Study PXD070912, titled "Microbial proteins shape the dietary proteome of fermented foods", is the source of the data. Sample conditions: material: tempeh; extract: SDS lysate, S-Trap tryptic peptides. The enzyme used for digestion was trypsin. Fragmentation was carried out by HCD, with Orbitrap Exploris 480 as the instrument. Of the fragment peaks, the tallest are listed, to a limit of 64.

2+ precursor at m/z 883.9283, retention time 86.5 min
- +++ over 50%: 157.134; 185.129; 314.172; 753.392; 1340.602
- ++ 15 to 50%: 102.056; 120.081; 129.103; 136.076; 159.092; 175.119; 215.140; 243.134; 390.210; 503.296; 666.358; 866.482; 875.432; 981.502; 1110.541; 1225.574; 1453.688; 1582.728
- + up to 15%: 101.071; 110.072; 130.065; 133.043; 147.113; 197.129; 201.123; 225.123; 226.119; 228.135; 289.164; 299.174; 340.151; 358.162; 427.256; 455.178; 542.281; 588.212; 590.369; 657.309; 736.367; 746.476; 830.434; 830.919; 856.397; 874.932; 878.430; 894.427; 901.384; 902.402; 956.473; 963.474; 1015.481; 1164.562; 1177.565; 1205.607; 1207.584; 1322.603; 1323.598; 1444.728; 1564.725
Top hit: ALELDDEDISYLTNR (0.95)
Modified residues: none; Error: +2.8 ppm; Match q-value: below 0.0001; Observed mass: 1765.842 Da; Residues whose order the peaks leave open: A1-L2
Interpreted peaks:
mz,ion
185.129,b2
753.392,y6
157.134,a2
1340.602,y11
314.172,b3
1453.688,y12
1225.574,y10
981.502,y8
866.482,y7
390.210,y3
503.296,y4
1110.541,y9
666.358,y5
175.119,y1
136.076,imm. Y
102.056,imm. E
243.134,LE internal
1582.728,y13
215.140,LT internal
901.384,b8
289.164,y2
340.151,ELD-H2O internal
427.256,b4
1564.725,y13-H2O
358.162,ELD internal
542.281,b5
225.123,LE-H2O internal
657.309,b6
201.123,IS internal
197.129,LT-H2O internal
736.367,y6-NH3